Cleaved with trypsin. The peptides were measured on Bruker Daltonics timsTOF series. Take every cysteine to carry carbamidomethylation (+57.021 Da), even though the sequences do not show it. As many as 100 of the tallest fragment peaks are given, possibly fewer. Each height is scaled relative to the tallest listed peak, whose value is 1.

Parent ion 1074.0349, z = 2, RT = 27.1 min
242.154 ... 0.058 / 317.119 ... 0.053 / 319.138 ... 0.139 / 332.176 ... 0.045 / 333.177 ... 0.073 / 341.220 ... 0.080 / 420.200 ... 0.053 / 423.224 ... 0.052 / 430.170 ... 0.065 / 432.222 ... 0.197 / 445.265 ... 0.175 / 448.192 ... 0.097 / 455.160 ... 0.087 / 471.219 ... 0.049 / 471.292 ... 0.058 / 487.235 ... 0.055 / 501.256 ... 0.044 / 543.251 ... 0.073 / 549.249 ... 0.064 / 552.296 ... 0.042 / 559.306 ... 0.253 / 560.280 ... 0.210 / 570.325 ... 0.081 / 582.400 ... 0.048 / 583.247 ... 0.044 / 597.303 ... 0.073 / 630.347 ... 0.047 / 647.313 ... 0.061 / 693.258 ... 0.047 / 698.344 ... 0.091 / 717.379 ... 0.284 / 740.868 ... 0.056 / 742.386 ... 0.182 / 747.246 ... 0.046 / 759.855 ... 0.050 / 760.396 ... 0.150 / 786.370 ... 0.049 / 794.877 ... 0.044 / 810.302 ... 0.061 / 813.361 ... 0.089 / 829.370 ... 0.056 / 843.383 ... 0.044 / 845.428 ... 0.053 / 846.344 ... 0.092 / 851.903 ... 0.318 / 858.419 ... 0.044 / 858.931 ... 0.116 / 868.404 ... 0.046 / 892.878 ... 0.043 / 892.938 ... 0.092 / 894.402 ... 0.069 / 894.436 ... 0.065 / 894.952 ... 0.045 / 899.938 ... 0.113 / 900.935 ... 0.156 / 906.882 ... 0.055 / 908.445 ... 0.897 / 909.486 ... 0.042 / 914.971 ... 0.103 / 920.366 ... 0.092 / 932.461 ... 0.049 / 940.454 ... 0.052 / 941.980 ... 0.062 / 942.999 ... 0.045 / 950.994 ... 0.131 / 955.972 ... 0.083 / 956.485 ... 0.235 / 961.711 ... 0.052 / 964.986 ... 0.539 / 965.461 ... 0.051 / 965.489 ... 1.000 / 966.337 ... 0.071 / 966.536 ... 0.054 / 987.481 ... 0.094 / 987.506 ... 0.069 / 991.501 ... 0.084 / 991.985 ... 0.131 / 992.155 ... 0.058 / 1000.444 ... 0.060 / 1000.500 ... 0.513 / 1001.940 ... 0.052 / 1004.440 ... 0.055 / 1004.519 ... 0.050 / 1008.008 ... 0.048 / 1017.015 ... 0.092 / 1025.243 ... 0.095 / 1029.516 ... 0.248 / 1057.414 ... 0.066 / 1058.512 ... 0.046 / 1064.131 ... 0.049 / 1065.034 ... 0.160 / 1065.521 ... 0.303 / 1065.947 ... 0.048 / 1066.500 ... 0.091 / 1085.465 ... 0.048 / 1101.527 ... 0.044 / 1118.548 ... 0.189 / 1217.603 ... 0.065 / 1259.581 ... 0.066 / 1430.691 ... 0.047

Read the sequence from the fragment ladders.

The precursor sits at m/z 1074.0349 with charge 2+, so the neutral mass is 2146.055 Da.

Take water plus a proton (19.018) as the start and read the y series from the C-terminus:
y(n) 332.176: +313.158 = a gap (residues unknown)
y(n) 445.265: +113.089 = L/I
y(n) 559.306: +114.041 = N
y(n) 630.347: +71.041 = A
y(n) 717.379: +87.032 = S
y(n) 845.428: +128.049 = Q
y(n) 932.461: +87.033 = S
y(n) 1029.516: +97.055 = P
y(n) 1259.581: +230.065 = perhaps D + D
Remaining mass between the last y ion and MH+: 887.48 = a gap (residues unknown)

The b-ion series, read from the N-terminus, with a start of 1.007 (one proton):
b(n) 319.138: +318.131 = a gap (residues unknown)
b(n) 432.222: +113.084 = L/I
b(n) 560.280: +128.058 = Q
b(n) 647.313: +87.033 = S
b(n) 760.396: +113.083 = L/I
b(n) 1118.548: +358.152 = a gap (residues unknown)
b(n) 1430.691: +312.143 = a gap (residues unknown)

Given the precursor mass, the b ion at 760.396 and the y ion at 1259.581 break bonds that are 128.09 apart: K

Sequence with mass gaps: {318.131}LQSLK{230.065}PSQSANL{313.158}. L = Leu or Ile.

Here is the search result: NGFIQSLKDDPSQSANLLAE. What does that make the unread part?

Gap 318.131 -> NGF (318.133)
Gap 230.065 -> DD (230.054)
Gap 313.158 -> LAE (313.164)
Whole peptide: calculated 2146.054 Da, measured 2146.055.

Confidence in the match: very high
Ions assigned: 319.14 -> b3 | 332.18 -> y3 | 341.22 -> internal-NLL | 432.22 -> b4 | 445.27 -> y4 | 471.22 -> internal-PSQSA | 543.25 -> b5-NH3 | 559.31 -> y5 | 560.28 -> b5 | 630.35 -> y6 | 647.31 -> b6 | 717.38 -> y7 | 742.39 -> b7-H2O | 760.40 -> b7 | 786.37 -> b15-NH3++ | 794.88 -> b15++ | 843.38 -> b16-NH3++ | 845.43 -> y8 | 851.90 -> b16++ | 858.42 -> y16++ | 899.94 -> b17-NH3++ | 908.45 -> b17++ | 914.97 -> y17++ | 932.46 -> y9 | 955.97 -> b18-H2O++ | 956.49 -> b18-NH3++ | 964.99 -> b18++ | 965.49 -> b18++ isotope | 991.50 -> b19-H2O++ | 991.99 -> b19-NH3++ | 1000.50 -> b19++ | 1008.01 -> y19-H2O++ | 1017.02 -> y19++ | 1029.52 -> y10 | 1065.03 -> precursor-H2O++ | 1065.52 -> precursor-NH3++ | 1101.53 -> b10-NH3 | 1118.55 -> b10 | 1259.58 -> y12 | 1430.69 -> b13